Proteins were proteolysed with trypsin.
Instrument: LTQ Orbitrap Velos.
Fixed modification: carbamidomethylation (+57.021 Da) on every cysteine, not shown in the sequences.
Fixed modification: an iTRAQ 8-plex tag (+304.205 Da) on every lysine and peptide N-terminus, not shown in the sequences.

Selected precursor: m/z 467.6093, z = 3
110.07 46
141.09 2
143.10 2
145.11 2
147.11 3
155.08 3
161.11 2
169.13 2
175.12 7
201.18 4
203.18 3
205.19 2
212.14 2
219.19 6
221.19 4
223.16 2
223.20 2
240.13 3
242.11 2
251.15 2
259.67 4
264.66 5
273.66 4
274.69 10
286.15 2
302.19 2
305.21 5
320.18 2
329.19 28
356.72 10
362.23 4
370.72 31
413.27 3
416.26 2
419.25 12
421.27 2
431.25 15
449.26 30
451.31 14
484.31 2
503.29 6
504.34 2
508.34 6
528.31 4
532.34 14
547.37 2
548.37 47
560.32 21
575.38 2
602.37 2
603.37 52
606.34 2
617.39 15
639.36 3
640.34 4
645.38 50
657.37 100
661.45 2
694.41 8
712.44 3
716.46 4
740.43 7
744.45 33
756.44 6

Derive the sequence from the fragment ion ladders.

Charge 3+ and m/z 467.6093 put the neutral mass of the precursor at 1399.806 Da.

The y series is read from the C-terminus and starts from water plus a proton (19.018):
y1 175.12: +156.10 = R
y3 416.26: +241.14 = perhaps L/I + Q (order unknown)
y4 503.29: +87.03 = S
y5 560.32: +57.03 = G
y6 657.37: +97.05 = P
y7 756.44: +99.07 = V
Delta mass, final y ion to intact peptide (MH+): 644.37 = a gap, not read here

Series: b; read from: N-terminus; start: a proton (1.007):
b1 362.23: +361.22 = G with the terminal +304.21
b2 449.26: +87.03 = S
b4 645.38: +196.12 = perhaps P + V (order unknown)
b5 744.45: +99.07 = V

Partial sequence: GS<gap 196.12>VPGS<gap 241.14>R.

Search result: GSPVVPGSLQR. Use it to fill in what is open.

PV accounts for the 196.12 gap (calc. 196.121).
LQ accounts for the 241.14 gap (calc. 241.143).
The whole peptide comes to 1399.809 Da, against 1399.806 measured.

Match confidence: 99%
Peak identities: 657.37: y6; 645.38: b4; 744.45: b5; 449.26: b2; 329.19: y6++; 560.32: y5; 431.25: b2-H2O; 617.39: a4; 419.25: y8-H2O++; 175.12: y1; 503.29: y4; 756.44: y7; 362.23: b1; 716.46: a5; 528.31: b3-H2O; 640.34: y6-NH3; 155.08: int(PG); 639.36: y6-H2O; 242.11: int(PGS); 421.27: a2; 416.26: y3; 286.15: y2-NH3; 320.18: y6-H2O++